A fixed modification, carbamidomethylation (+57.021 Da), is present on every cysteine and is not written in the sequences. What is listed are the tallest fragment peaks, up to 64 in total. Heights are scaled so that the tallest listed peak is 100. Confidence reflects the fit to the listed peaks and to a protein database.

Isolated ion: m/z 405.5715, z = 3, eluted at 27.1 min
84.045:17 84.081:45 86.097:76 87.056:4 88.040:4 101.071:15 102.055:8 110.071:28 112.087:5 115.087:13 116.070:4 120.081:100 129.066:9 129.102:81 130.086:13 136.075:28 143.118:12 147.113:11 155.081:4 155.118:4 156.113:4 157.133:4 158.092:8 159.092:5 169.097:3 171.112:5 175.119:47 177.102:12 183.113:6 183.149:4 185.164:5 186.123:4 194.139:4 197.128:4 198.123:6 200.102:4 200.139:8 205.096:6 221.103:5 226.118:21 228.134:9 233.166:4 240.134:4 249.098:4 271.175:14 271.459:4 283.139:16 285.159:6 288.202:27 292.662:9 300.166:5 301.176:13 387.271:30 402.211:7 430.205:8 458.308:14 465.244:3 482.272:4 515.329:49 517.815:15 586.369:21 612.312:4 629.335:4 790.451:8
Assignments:
120.08: imm(F)
86.10: imm(L/I)
515.33: y5
175.12: y1
84.08: imm(K-NH3)
387.27: y3
288.20: y2
586.37: y6
226.12: PQ internal
84.05: imm(Q-NH3)
283.14: PQG internal
101.07: imm(Q)
271.18: y2-NH3
458.31: y4
143.12: AV-CO internal
177.10: GF-CO internal
228.13: GAV internal
129.07: AG internal
200.14: b2
790.45: y8
158.09: y1-NH3
430.21: PQGF internal
198.12: PQ-CO internal
183.11: b2-NH3
205.10: GF internal
171.11: AV internal
112.09: imm(R-NH3)
482.27: b5
200.10: AGA internal
629.34: b6
194.14: y3++
612.31: b6-NH3
465.24: b5-NH3
Call: AKPQGFAGAVLR
Assignment confidence: 98%
Modifications: none | Elemental formula: C55H91N17O14 | Calculated monoisotopic mass: 1213.6931 Da | Explained intensity: 66% | Backbone bonds with an ion: 9 of 11 | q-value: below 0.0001 | Protein match: Uncharacterized protein (PTTT1_LOCUS30059, A0A8J9S7S2) | Location: 12-23 | Precursor neutral mass: 1213.693 Da | Residues whose order the peaks leave open: A1-K2, P3-Q4

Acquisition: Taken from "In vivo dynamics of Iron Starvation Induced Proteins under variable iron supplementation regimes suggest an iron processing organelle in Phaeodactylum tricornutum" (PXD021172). The biological source of the sample is Phaeodactylum tricornutum. Recorded for this sample: material: cells. Proteins were subjected to digestion with trypsin. The data come from Q Exactive Plus.